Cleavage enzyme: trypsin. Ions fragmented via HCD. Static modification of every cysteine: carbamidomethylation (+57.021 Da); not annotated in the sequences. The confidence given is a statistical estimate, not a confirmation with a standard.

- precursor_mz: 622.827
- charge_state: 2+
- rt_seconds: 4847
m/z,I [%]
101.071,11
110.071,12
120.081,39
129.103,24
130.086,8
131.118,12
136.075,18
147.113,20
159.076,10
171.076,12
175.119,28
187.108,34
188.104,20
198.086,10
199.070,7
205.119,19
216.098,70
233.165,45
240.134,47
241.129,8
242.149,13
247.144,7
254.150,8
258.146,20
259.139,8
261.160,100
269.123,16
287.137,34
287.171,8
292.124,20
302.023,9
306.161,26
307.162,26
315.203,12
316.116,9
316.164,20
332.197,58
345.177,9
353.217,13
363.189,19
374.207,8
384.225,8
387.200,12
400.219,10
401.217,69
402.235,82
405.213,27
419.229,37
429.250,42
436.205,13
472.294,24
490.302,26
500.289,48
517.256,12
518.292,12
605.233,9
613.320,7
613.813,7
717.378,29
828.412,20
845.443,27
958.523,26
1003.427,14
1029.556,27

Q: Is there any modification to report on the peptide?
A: Negative.

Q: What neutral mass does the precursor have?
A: The calculation (m/z − 1.00728) × 2 returns 1243.639 Da.

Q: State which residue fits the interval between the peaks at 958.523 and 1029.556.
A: It works out to 71.033, which fits alanine (A) (residue mass 71.037).

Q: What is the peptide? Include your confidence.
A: NTALQSLDPSAK - 0.99

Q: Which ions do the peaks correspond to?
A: 402.235: y4, 216.098: b2, 287.137: b3, 717.378: y7, 845.443: y8, 1029.556: y10, 307.162: y6-NH3^2, 958.523: y9, 129.103: y1-H2O, 828.412: y8-NH3, 147.113: y1, 188.104: a2, 269.123: b3-H2O, 517.256: y5, 101.071: imm Q, 400.219: b4, 198.086: b2-H2O, 130.086: y1-NH3, 384.225: y4-H2O, 287.171: y3-H2O, 259.139: a3, 613.320: y6-NH3, 199.070: b2-NH3

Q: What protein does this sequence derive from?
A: A-kinase anchor protein SPHKAP (SPHKAP, Q2M3C7), residues 293 to 304.

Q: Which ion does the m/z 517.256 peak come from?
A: m/z 517.256 is due to y5, that is, the last 5 residues (DPSAK), charge 1+.

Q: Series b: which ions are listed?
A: b2, b3 and b4.

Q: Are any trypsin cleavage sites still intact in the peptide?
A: None.